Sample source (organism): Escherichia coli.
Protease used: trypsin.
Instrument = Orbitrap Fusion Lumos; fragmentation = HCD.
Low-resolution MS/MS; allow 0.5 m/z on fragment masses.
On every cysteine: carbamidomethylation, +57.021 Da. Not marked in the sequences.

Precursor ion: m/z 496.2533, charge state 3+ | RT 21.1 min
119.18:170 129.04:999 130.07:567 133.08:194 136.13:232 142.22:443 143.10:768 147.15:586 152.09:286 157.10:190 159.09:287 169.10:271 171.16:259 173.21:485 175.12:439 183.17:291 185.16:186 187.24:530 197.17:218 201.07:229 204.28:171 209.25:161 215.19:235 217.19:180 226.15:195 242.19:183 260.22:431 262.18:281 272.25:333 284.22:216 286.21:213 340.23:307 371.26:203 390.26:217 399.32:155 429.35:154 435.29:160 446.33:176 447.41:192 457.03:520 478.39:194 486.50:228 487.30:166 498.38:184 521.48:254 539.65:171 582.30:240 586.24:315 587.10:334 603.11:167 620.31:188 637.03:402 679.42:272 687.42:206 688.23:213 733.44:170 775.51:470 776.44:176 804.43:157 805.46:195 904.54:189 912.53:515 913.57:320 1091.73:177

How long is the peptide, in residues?
Its length is 12 residues.

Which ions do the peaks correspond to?
147.15: y1+ | 159.09: immonium W | 187.24: a2+ | 197.17: b2-H2O+ | 215.19: b2+ | 260.22: y2+ | 371.26: y3-NH3+ | 457.03: y7++ | 586.24: y9++ | 637.03: y10++ | 687.42: y11++ | 775.51: y6+ | 776.44: y6+ iso1 | 912.53: y7+ | 913.57: y7+ iso1

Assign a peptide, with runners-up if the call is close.
LTTCVHSNWQLK [99%]

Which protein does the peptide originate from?
Alanine racemase, catabolic (dadX, Q8X4I9), residues 96 to 107.

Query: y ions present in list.
y1, y2, y6, y7, y9, y10 and y11.